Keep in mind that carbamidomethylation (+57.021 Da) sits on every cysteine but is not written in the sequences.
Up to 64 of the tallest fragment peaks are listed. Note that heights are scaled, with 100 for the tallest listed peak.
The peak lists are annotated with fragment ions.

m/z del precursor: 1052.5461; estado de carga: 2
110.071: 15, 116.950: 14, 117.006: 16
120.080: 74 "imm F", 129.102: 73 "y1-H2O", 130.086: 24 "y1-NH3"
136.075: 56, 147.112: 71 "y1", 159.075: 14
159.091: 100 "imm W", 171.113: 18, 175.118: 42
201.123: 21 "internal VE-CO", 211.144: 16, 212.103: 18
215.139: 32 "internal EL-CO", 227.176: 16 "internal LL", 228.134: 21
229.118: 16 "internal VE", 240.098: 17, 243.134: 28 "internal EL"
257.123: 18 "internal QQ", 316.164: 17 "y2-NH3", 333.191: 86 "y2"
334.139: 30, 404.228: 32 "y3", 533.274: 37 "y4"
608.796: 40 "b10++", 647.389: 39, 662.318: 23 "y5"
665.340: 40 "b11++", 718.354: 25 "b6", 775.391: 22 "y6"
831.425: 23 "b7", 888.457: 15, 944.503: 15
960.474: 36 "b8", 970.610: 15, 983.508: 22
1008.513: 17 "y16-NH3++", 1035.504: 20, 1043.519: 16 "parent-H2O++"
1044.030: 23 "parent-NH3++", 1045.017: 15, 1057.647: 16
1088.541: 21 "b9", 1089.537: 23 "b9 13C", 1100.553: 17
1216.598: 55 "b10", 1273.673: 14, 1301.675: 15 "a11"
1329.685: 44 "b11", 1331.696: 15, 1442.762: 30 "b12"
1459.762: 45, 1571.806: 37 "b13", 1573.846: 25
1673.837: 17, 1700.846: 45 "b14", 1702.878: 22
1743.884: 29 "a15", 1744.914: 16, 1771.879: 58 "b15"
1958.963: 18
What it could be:
* AFRDVELEQQLLEEAWK [90%]
Mods: none; Molecular formula: C95H146N24O30; Calculated monoisotopic mass: 2103.0637 Da; Error: +6.6 ppm; Share of listed intensity explained: 67%; Backbone bonds with an ion: 11 of 16; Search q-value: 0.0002; Precursor neutral mass: 2103.078 Da

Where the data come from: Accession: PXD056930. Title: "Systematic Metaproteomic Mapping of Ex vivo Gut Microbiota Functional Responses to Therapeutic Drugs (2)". The digestion used trypsin. Acquisition details: instrument Orbitrap Exploris 480, fragmentation HCD.